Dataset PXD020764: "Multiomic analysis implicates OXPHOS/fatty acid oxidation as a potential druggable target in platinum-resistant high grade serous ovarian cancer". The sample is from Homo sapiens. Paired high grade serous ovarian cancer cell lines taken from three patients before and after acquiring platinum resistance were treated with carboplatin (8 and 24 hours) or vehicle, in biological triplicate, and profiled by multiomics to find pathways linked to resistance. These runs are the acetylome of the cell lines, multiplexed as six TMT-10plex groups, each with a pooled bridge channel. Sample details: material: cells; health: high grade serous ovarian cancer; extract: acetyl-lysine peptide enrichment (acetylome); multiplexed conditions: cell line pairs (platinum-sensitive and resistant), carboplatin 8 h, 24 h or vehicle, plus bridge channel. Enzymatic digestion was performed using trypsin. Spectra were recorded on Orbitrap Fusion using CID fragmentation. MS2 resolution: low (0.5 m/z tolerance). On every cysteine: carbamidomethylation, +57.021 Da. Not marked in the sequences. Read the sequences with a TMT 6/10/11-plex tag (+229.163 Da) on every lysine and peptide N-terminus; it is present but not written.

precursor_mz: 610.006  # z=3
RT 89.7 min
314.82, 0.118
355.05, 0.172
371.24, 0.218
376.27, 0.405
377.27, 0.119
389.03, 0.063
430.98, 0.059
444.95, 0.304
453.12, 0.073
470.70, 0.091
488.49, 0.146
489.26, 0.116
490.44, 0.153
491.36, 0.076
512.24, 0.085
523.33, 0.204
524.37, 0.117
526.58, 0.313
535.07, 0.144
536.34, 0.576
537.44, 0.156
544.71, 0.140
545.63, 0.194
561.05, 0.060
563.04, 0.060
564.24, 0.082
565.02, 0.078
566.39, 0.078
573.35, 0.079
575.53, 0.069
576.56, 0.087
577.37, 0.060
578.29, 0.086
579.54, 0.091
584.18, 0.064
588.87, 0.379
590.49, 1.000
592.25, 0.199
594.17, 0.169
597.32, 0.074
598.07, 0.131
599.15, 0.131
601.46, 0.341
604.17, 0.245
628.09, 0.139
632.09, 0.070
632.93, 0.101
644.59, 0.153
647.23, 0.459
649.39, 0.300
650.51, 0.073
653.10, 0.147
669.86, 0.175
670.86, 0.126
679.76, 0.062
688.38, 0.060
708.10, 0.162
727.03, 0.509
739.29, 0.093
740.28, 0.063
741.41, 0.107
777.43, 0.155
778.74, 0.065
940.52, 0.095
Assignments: [(376.27, "y1"), (536.34, "y2"), (649.39, "y3"), (777.43, "y4"), (940.52, "y5"), (470.70, "y5++"), (544.71, "y6++"), (669.86, "y8++"), (314.82, "b3++"), (741.41, "b4"), (371.24, "b4++"), (444.95, "b5++"), (526.58, "b6++"), (590.49, "b7++"), (647.23, "b8++"), (727.03, "b9++"), (604.17, "p-H2O+++"), (377.27, "y1 13C"), (537.44, "y2 13C"), (650.51, "y3 13C")]
Proposed peptide: NFHIFYQICK
Conf.: 0.99
Alternative assignments: n/a
PTMs: only the fixed ones; Elemental formula: C81[13C]8H132N18[15N]2O19S; Calculated monoisotopic mass: 1826.9907 Da; Matched intensity: 52%; Bond coverage: 8 of 9; Protein match: Unconventional myosin-XIX (MYO19, Q96H55); Location: 234-243; Organism: Homo sapiens; Precursor neutral mass: 1826.996 Da; Order taken from the database: N1-F2